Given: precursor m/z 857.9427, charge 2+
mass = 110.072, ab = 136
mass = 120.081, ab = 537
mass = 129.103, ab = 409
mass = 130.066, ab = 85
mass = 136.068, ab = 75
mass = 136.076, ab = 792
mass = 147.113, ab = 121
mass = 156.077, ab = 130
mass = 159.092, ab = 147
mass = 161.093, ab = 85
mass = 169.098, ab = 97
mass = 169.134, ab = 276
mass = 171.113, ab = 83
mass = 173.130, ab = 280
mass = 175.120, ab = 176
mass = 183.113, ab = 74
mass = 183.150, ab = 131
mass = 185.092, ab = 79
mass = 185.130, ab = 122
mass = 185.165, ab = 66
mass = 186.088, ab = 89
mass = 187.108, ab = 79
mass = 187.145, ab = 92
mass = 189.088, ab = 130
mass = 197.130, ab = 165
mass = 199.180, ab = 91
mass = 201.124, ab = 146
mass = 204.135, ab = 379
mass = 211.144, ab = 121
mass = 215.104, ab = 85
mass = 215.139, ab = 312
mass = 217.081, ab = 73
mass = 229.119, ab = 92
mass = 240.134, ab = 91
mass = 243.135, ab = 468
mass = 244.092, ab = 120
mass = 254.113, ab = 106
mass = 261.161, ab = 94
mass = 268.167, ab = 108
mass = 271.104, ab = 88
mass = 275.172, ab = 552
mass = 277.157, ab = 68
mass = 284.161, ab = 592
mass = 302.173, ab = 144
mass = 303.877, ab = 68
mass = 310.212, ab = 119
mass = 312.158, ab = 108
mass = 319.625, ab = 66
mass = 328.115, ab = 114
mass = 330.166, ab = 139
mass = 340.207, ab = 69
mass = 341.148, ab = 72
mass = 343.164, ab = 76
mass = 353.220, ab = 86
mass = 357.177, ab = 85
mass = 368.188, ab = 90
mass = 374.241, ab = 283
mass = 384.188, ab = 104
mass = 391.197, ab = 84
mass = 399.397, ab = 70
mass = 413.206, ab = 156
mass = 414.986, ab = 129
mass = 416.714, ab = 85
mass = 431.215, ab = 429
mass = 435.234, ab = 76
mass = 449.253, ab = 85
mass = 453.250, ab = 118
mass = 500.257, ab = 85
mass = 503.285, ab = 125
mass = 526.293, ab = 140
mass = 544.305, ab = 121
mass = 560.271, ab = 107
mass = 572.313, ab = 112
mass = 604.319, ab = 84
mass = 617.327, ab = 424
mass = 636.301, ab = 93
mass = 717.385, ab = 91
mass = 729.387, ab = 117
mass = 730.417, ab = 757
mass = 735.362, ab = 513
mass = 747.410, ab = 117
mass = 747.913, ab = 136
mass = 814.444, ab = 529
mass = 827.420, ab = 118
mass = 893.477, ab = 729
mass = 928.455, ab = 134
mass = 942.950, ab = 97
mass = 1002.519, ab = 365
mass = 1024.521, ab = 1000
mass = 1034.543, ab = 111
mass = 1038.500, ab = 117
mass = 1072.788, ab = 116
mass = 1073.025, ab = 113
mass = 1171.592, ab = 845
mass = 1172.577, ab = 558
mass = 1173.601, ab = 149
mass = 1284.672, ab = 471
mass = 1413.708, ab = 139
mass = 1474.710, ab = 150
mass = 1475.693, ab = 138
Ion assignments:
| m/z | ion |
|---|---|
| 147.113 | y1 +K |
| 204.135 | y2 +G |
| 275.172 | y3 +A |
| 374.241 | y4 +V |
| 503.285 | y5 +E |
| 617.327 | y6 +N |
| 730.417 | y7 +L |
| 893.477 | y8 +Y |
| 1024.521 | y9 +M |
| 1171.592 | y10 +F |
| 1284.672 | y11 +L |
| 1413.708 | y12 +E |
| 189.088 | b2 +TS |
| 302.173 | b3 +L |
| 431.215 | b4 +E |
| 544.305 | b5 +L |
| 129.103 | y1-H2O |
| 187.108 | y2-NH3 |
| 284.161 | b3-H2O |
| 413.206 | b4-H2O |
| 526.293 | b5-H2O |
| 161.093 | a2 |
| 171.113 | internal-VA |
| 173.130 | internal-SL-CO |
| 183.113 | internal-SL-H2O |
| 201.124 | internal-SL |
| 215.139 | internal-LE-CO |
| 229.119 | internal-EV |
| 243.135 | internal-LE |
| 244.092 | internal-NE |
| 261.161 | internal-LF |
| 277.157 | internal-YL |
| 312.158 | internal-SLE-H2O |
| 330.166 | internal-SLE |
| 343.164 | internal-NEV |
| 357.177 | internal-LNE |
| 391.197 | internal-YLN |
| 120.081 | imm. F |
| 136.076 | imm. Y |
Match: TSLELFMYLNEVAGK
Match probability: 99%
Modified residues: none; Mass error: +3.5 ppm; Matched intensity: 59%; Protein: Argininosuccinate synthase (ASS1, P00966); Taxon: Homo sapiens; Residues whose order the peaks leave open: T1-S2

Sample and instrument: Species of origin: Homo sapiens. The peptide ions were fragmented by HCD.